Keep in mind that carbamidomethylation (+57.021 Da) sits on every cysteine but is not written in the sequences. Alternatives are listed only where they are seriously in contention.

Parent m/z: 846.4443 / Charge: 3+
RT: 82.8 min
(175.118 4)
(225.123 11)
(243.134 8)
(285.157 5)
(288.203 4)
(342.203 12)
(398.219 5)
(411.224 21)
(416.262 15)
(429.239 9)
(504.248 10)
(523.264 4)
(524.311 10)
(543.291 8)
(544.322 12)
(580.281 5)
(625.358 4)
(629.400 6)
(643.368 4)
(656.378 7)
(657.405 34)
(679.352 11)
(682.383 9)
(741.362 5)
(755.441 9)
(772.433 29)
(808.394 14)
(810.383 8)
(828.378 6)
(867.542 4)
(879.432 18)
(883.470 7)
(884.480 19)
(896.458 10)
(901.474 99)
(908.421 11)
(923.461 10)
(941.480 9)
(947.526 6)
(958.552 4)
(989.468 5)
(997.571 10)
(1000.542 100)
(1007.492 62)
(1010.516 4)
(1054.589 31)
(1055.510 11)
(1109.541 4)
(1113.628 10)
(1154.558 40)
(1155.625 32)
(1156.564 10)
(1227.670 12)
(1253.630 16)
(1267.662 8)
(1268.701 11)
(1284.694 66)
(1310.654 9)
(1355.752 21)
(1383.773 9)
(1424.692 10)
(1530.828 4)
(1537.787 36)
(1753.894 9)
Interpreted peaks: 175.118 y1+, 285.157 b3+, 288.203 y2+, 342.203 int LVE, 416.262 y4+, 504.248 b10++, 523.264 b5+, 544.322 y5+, 580.281 b6+, 657.405 y6+, 679.352 b7+, 772.433 y7+, 808.394 b8+, 879.432 b9+, 883.470 y8-H2O+, 901.474 y8+, 1000.542 y9+, 1007.492 b10+, 1113.628 y10+, 1154.558 b11+, 1227.670 y11+, 1253.630 b12+, 1267.662 y12-NH3+, 1284.694 y12+, 1310.654 b13+, 1424.692 b14+, 1530.828 y14+, 1537.787 b15+
Peptide: VANTHGVEAQFVGNLVEDLQGALR
Est. probability: 99%
Formula: C110H177N33O36; Calculated mass: 2536.3034 Da; Explained intensity: 64%; Backbone bonds with an ion: 19 of 23; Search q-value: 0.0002; Taxon: Candida albicans; Order not shown by the fragments: V1-N3, T4-H5, G21-A22

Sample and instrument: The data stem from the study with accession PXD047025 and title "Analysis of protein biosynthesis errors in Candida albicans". Taxon: Candida albicans. Conditions of this sample: strain: T0; genotype: wild type; material: cells; medium: YPD; time: exponential phase (OD 1.0-1.5). Digestion: trypsin. The instrument used was Q Exactive.